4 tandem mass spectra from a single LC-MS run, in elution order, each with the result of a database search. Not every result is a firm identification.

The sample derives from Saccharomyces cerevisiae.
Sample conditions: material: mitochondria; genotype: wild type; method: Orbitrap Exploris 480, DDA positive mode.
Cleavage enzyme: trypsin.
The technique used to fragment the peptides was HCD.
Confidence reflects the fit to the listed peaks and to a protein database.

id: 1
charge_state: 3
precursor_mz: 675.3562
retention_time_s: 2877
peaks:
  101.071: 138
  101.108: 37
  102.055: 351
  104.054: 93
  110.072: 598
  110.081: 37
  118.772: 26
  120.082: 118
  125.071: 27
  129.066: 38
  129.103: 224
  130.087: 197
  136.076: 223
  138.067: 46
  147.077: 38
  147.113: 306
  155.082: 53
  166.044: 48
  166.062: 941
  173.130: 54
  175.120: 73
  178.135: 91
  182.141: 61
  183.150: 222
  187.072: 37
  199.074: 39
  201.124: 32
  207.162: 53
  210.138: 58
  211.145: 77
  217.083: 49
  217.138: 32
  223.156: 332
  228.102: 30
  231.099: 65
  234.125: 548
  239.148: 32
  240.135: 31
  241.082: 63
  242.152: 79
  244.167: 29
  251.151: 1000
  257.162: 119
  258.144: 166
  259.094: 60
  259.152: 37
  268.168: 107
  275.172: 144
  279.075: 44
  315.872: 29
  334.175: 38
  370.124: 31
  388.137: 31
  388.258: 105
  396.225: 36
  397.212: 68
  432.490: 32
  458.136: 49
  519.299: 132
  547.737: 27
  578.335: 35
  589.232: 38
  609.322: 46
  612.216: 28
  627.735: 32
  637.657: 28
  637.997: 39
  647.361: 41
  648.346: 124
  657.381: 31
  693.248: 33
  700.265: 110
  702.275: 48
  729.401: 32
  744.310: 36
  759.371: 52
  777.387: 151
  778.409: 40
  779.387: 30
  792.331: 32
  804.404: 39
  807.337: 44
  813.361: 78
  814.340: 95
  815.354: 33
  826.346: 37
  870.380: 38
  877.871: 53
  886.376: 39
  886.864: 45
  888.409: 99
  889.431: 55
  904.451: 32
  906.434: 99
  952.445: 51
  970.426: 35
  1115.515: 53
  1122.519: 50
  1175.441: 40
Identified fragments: no assignments
Top hit: unassigned
Observed mass: 2023.047 Da

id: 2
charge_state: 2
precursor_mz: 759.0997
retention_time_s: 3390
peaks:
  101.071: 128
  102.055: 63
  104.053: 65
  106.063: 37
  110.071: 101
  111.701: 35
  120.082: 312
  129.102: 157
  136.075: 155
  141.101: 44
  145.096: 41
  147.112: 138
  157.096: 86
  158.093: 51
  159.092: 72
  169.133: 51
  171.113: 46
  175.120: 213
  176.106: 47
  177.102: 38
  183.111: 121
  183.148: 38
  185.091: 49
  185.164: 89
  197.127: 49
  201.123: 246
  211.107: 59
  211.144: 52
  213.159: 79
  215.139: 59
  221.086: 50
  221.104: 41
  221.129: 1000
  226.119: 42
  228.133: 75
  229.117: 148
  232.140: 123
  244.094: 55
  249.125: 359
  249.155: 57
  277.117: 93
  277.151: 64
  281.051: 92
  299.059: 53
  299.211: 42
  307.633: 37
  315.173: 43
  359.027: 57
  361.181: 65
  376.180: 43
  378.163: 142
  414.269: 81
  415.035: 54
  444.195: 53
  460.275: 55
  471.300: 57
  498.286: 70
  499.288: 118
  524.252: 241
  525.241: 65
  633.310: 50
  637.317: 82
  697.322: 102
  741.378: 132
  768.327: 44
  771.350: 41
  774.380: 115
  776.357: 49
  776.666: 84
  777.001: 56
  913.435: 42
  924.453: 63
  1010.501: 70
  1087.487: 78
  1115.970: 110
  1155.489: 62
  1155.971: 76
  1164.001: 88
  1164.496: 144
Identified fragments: no assignments
Top hit: no reliable match
Observed mass: 1516.185 Da

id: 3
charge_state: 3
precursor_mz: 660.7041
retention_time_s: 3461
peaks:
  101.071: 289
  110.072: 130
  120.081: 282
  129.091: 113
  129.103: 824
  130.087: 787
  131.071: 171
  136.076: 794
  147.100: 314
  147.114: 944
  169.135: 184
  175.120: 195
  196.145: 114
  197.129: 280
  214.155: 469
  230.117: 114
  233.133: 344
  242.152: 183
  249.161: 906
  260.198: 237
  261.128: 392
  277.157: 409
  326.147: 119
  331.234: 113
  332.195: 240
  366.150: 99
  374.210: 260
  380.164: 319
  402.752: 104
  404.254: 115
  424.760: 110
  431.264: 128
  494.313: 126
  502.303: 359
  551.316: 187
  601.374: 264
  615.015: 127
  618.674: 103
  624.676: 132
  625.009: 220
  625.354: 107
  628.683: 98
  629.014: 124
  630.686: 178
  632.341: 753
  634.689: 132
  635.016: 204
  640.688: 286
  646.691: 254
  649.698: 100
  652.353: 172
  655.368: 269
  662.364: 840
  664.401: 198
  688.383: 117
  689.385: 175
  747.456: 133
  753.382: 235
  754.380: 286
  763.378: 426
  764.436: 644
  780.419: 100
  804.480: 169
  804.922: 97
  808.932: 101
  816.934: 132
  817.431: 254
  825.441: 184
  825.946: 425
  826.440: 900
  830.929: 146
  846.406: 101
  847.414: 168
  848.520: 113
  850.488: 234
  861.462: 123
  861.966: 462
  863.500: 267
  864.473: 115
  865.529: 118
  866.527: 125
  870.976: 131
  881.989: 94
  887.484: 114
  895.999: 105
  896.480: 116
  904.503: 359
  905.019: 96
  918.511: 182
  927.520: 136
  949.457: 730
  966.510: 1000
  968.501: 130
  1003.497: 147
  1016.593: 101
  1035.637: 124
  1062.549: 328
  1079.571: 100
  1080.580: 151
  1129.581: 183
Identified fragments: no assignments
Top hit: no reliable match
Observed mass: 1979.090 Da

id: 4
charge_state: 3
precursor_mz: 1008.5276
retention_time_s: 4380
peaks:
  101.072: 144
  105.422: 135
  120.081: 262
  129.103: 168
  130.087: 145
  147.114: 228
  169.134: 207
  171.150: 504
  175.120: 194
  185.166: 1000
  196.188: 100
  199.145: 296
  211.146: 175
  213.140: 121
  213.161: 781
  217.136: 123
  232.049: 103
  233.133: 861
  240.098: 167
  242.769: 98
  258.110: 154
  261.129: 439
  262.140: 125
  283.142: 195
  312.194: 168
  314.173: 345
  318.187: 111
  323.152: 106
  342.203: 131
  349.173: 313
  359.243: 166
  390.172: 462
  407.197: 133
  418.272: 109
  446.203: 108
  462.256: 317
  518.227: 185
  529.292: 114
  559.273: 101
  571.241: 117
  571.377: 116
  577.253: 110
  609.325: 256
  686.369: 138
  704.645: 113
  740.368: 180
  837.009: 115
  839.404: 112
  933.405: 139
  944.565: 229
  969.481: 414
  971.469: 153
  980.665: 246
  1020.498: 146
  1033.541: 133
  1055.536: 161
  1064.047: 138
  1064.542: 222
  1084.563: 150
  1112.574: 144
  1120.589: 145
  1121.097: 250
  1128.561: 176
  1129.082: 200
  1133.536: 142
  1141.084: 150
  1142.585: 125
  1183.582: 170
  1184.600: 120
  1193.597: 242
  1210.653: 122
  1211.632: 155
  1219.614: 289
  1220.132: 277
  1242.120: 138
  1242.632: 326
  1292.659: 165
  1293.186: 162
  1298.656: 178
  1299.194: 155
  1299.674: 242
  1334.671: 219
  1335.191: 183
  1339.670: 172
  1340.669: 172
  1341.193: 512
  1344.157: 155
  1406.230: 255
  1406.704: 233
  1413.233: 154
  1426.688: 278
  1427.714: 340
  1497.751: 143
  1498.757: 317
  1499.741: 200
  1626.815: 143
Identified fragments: no assignments
Top hit: unidentified
Observed mass: 3022.561 Da